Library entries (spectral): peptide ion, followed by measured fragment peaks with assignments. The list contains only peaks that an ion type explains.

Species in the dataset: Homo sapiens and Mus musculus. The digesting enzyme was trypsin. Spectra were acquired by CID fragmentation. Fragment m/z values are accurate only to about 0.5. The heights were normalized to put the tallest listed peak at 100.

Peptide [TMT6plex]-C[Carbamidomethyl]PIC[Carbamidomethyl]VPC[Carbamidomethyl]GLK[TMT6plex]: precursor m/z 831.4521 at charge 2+
362.2 [18] a1
376.3 [17] y1
377.3 [6] y1 isotope
390.1 [43] b1
391.3 [6] b1 isotope
489.3 [8] y2
546.4 [8] y3
572.3 [7] a3
600.2 [13] b3
760.3 [35] b4
761.4 [9] b4 isotope
803.4 [100] y5
804.5 [51] y5 isotope
859.5 [44] b5
860.6 [10] b5 isotope
902.3 [13] y6
1045.6 [5] y7-NH3
1062.6 [19] y7
1173.3 [6] b8
1272.5 [82] y9
1273.5 [29] y9 isotope
1286.4 [12] b9
1287.3 [8] b9 isotope
Probability correct: 99%